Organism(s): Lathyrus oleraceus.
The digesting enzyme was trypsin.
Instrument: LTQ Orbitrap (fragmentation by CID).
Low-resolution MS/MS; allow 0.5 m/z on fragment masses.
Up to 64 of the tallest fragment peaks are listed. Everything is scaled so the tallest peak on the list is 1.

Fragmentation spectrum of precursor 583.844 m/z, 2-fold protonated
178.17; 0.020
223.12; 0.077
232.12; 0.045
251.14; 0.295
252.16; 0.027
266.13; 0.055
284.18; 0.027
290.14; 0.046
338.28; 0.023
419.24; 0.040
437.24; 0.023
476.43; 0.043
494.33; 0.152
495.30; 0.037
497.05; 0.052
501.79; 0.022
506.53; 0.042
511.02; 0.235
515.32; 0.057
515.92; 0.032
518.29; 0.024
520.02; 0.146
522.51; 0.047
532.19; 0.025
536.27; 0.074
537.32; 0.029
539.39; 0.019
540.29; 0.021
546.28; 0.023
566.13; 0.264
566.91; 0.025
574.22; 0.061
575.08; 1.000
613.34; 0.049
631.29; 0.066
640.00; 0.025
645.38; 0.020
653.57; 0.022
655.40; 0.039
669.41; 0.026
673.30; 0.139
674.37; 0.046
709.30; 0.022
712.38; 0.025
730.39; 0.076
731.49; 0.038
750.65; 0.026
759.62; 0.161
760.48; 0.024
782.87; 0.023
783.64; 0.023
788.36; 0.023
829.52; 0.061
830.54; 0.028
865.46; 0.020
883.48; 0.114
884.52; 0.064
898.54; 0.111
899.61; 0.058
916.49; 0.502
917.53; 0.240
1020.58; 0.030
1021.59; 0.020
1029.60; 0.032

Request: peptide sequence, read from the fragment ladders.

The precursor appears at m/z 583.844 with charge 2+; its neutral mass is 1165.673 Da.

The y ladder begins at 19.018 (water plus a proton) and is read from the C-terminus:
y2 284.18: +265.16 = a gap consistent with H + K/Q
y4 494.33: +210.15 = a gap consistent with L/I + P
y5 631.29: +136.96 = H
y6 730.39: +99.10 = V
y7 829.52: +99.13 = V
y8 916.49: +86.97 = S
y9 1029.60: +113.11 = L/I
From the last y ion to the whole peptide (MH+): 137.08 = H

b ions in order from the N-terminus, measured from a proton (1.007):
b2 251.14: +250.13 = a gap consistent with C + F, or C + M(+15.99), or H + L/I, or S + Y
b3 338.28: +87.14 = S
b4 437.24: +98.96 = V
b5 536.27: +99.03 = V
b6 673.30: +137.03 = H
b8 883.48: +210.18 = a gap consistent with L/I + P
b9 1020.58: +137.10 = H
Between the last b ion and the whole peptide (MH+ - H2O): 128.09 = K/Q

These singly charged ions give only part of the sequence: HLSVVH[210.18]H(K/Q). Read L as L or I.

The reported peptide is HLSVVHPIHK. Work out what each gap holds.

The gap of 210.18 is PI, calculated 210.137.
Whole peptide: calculated 1165.672 Da, measured 1165.673.

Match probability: 0.99
Peaks accounted for:
ion	m/z
a2	223.12
b2	251.14
y2-H2O	266.13
y2	284.18
b3	338.28
b4-H2O	419.24
b4	437.24
y4	494.33
y4 iso1	495.30
b9²⁺	511.02
y9²⁺	515.32
b5-H2O	518.29
b5	536.27
b5 iso1	537.32
parent-H2O²⁺	575.08
y5-H2O	613.34
y5	631.29
a6	645.38
b6-H2O	655.40
b6	673.30
b6 iso1	674.37
y6-H2O	712.38
y6	730.39
y6 iso1	731.49
y7	829.52
y7 iso1	830.54
b8-H2O	865.46
b8	883.48
b8 iso1	884.52
y8-H2O	898.54
y8-H2O iso1	899.61
y8	916.49
y8 iso1	917.53
b9	1020.58
b9 iso1	1021.59
y9	1029.60